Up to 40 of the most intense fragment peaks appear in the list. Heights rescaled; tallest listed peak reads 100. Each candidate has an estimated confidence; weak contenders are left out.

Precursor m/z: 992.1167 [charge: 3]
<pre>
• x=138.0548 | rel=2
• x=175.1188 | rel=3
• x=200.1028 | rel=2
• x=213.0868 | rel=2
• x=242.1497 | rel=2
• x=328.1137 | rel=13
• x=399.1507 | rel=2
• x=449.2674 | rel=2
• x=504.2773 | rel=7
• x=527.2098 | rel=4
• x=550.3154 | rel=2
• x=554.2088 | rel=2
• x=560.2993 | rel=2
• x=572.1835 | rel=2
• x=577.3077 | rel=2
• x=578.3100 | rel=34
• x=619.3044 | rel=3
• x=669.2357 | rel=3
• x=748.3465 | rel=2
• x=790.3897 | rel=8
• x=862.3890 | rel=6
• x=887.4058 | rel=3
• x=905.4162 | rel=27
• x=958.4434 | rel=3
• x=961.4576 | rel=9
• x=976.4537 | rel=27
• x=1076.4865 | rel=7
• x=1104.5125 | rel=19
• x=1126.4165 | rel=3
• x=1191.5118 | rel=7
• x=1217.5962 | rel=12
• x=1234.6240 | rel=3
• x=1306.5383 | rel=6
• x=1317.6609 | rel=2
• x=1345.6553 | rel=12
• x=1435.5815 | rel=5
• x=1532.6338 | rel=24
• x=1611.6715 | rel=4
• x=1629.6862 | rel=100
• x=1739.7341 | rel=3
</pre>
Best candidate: [TMTpro]-GSEPDDAQLQPPEDDDVNEDTVER - very strong
PTMs: a TMTpro tag on the N-terminus
Formula: C115[13C]7H189N31[15N]2O53
Share of listed intensity explained: 97%
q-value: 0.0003
From protein: RELT-like protein 2 (Rell2, Q5FVJ4)
Species: Rattus norvegicus
Neutral mass: 2973.328 Da
Stretches of unproven order: G1-S2, P4-D5, T21-E23
Labelled peaks: 175.1188 = y1, 200.1028 = int AQ, 213.0868 = int PD, 242.1497 = int QL, 328.1137 = int PDD, 399.1507 = int PDDA, 449.2674 = b2, 504.2773 = y4, 527.2098 = int PDDAQ, 550.3154 = a3, 554.2088 = int PPEDD, 560.2993 = b3-H2O, 572.1835 = int PEDDD, 578.3100 = b3, 619.3044 = y5, 669.2357 = int PPEDDD, 748.3465 = y6, 790.3897 = b5, 862.3890 = y7, 887.4058 = b6-H2O, 905.4162 = b6, 958.4434 = b7-H2O, 961.4576 = y8, 976.4537 = b7, 1076.4865 = y9, 1104.5125 = b8, 1191.5118 = y10, 1217.5962 = b9, 1306.5383 = y11, 1317.6609 = a10, 1345.6553 = b10, 1435.5815 = y12, 1532.6338 = y13, 1611.6715 = y14-H2O, 1629.6862 = y14, 1739.7341 = y15-H2O

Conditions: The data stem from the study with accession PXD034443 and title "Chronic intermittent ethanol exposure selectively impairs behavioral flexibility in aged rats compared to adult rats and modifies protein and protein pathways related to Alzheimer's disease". Source organism: Rattus norvegicus. Recorded for this sample: material: hippocampus; time: young adult (8 weeks old at start); tmt mix: ethanol gavage and water gavage rats; fraction: 18. Enzyme used for proteolysis: trypsin. Data acquired on Q Exactive HF.